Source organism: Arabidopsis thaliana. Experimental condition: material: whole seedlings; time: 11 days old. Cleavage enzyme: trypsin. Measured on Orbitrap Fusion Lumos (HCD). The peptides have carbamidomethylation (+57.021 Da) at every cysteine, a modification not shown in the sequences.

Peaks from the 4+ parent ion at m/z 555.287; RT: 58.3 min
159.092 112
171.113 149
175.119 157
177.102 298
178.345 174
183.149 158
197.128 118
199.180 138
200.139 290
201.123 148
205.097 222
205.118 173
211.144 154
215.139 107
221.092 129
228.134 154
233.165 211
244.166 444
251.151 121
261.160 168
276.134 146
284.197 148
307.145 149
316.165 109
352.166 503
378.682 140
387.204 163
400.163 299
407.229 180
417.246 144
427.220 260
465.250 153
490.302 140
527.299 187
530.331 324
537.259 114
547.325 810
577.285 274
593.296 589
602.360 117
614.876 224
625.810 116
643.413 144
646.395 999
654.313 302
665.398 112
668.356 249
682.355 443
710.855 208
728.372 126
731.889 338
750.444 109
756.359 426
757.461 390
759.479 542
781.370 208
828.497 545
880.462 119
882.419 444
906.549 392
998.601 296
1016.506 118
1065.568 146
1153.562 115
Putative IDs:
#1 DFHIGWFIHPLVYGEYPK (confident)
Modified residues: none | Formula: C111H148N24O25 | Share of listed intensity explained: 21% | Bond coverage: 10 of 17 | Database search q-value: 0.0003 | Neutral mass: 2217.119 Da
Fragment assignments: imm. W at 159.092, y2 at 244.166, b6++ at 378.682, b3 at 400.163, y3 at 407.229, b9++ at 577.285, y5 at 593.296, b10++ at 625.810, b11++ at 682.355, b12++ at 731.889, b8 at 1016.506, y9 at 1065.568, b9 at 1153.562